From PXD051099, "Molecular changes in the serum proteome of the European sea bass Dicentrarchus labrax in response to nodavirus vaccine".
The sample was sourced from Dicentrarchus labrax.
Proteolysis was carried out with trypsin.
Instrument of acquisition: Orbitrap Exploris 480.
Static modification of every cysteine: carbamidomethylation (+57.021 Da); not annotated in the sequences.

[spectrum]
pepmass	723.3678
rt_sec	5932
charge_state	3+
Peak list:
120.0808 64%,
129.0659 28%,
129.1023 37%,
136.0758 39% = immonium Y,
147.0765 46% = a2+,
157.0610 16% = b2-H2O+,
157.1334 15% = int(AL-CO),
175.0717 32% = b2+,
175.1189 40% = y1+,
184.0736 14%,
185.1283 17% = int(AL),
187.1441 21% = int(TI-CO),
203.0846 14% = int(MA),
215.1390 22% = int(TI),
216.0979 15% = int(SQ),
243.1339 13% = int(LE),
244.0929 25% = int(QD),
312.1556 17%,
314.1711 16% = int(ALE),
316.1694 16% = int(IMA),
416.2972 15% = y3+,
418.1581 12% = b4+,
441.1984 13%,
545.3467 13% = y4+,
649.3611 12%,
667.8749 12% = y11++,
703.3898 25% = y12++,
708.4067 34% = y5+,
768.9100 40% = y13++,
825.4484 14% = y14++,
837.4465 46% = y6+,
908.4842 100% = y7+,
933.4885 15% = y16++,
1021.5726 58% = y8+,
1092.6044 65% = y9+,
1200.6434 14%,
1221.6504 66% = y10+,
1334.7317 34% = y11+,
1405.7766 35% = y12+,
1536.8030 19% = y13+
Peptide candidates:
* SSQDTIMALEALAEYELKR (0.99)
PTMs: none
Molecular formula: C93H154N24O33S
Theoretical neutral mass: 2167.0831 Da
Explained intensity: 83%
Bond coverage: 16 of 18
From protein: Complement C4B (Chido/Rodgers blood group) (LOC127366977, A0A8C4ES51)
Protein positions: 1273-1291